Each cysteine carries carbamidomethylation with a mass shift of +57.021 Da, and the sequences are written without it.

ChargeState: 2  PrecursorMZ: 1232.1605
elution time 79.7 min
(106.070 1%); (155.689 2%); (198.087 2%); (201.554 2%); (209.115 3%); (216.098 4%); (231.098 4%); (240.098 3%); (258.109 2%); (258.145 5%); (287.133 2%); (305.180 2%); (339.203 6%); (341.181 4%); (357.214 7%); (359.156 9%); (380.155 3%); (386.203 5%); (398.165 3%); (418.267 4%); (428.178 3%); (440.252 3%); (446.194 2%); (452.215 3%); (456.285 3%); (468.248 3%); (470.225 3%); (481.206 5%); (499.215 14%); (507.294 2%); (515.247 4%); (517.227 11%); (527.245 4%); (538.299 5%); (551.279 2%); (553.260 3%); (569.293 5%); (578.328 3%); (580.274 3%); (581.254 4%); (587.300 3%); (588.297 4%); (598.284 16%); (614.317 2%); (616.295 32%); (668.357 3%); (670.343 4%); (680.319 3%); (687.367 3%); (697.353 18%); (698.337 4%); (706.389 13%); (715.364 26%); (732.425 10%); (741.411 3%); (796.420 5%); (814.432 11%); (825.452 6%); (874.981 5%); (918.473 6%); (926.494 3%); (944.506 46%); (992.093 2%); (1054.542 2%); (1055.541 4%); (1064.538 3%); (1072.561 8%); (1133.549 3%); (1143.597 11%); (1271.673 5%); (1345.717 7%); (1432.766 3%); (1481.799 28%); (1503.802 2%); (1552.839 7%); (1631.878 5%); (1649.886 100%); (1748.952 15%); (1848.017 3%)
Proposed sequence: TEQSAVVVPAPLQAQPDSQVLSAK
Probability: 99%
Modifications: none; Formula: C107H179N29O37; Precursor mass error: +1.9 ppm; Intensity explained: 81%; Bonds covered: 16 of 23; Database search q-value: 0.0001; Protein match: Uncharacterized protein (KIW84_064789, A0A9D4WFA7); Location: 102-125; Species: Pisum sativum; Measured neutral mass: 2462.306 Da
Peak annotations: 305.18 = y3, 418.27 = y4, 732.43 = y7, 944.51 = y9, 1072.56 = y10, 1143.60 = y11, 1271.67 = y12, 1481.80 = y14, 741.41 = y14^2+, 1552.84 = y15, 1649.89 = y16, 825.45 = y16^2+, 1748.95 = y17, 874.98 = y17^2+, 1848.02 = y18, 231.10 = b2, 359.16 = b3, 446.19 = b4, 517.23 = b5, 616.30 = b6, 715.36 = b7, 814.43 = b8, 926.49 = y9-H2O, 1054.54 = y10-H2O, 1055.54 = y10-NH3, 1631.88 = y16-H2O, 428.18 = b4-H2O, 499.22 = b5-H2O, 598.28 = b6-H2O, 697.35 = b7-H2O, 698.34 = b7-NH3, 796.42 = b8-H2O, 588.30 = a6, 687.37 = a7, 198.09 = internal QS-H2O, 216.10 = internal QS, 240.10 = internal EQ-H2O, 258.11 = internal EQ, 258.15 = internal SAV, 339.20 = internal PLQ, 357.21 = internal SAVV, 386.20 = internal QSAV, 507.29 = internal PAPLQ, 527.25 = internal PDSQV, 538.30 = internal PLQAQ, 578.33 = internal PAPLQA

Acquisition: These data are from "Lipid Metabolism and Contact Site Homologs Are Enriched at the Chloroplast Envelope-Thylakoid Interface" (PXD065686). The sample is from Lathyrus oleraceus. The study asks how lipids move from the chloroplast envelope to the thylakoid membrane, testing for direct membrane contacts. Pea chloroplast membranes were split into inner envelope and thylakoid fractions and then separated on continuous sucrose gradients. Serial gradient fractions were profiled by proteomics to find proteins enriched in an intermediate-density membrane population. Digest: trypsin. Instrument | Orbitrap Eclipse.